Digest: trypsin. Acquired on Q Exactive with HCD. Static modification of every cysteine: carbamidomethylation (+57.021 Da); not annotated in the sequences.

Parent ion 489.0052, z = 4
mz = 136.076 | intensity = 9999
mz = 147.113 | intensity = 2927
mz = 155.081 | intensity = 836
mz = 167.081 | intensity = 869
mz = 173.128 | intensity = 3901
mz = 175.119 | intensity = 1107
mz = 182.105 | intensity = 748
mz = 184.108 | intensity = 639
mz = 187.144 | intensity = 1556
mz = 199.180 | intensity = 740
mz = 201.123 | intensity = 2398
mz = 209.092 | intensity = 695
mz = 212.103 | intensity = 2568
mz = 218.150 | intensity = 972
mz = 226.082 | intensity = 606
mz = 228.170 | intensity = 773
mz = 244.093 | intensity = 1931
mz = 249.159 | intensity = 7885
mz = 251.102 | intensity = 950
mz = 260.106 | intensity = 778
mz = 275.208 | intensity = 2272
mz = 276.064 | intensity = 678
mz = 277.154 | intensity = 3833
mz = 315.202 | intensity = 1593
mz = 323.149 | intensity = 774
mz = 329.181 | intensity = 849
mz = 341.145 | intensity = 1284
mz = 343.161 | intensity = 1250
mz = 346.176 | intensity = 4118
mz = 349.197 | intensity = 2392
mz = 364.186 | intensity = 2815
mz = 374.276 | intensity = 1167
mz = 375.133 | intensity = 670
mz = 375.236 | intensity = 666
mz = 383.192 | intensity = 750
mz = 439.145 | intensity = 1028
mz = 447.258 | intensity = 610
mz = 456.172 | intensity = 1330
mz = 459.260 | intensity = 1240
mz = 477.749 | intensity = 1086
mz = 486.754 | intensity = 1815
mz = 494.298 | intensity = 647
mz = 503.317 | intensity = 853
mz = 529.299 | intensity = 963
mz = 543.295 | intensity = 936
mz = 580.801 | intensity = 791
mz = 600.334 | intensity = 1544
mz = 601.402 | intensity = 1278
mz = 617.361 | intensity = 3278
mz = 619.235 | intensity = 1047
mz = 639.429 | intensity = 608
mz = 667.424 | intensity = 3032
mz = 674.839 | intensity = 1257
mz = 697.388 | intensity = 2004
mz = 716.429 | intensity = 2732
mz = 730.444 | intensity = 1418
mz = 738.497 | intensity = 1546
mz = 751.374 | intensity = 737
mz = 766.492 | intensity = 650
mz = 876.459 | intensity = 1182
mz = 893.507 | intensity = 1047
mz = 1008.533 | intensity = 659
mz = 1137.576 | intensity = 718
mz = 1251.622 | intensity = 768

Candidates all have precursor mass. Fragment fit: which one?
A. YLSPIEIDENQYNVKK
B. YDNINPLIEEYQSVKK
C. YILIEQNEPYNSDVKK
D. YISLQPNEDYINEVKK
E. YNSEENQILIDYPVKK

The answer is YISLQPNEDYINEVKK, option D. b and y ions matched in the spectrum: 6 for A, 3 for B, 5 for C, 14 for D and 3 for E.

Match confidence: 0.99
Annotated peaks: Imm-Y 136.076; a2 249.159; b3-H2O 346.176; int(IS-CO) 173.128; b2 277.154; y5 617.361; y1 147.113; b3 364.186; int(PN) 212.103; int(IS) 201.123; y2 275.208; int(NE) 244.093; y5-NH3 600.334; y6 730.444; int(PNED) 456.172; int(PNE) 341.145; y11++ 674.839; int(NEV) 343.161; b4-H2O 459.260; y3 374.276; int(PNEDY) 619.235; y7 893.507; y4 503.317; int(SLQ) 329.181; int(VK) 228.170; y10 1251.622; y9 1137.576; y8 1008.533; int(PN-CO) 184.108; y7++ 447.258; int(NE-H2O) 226.082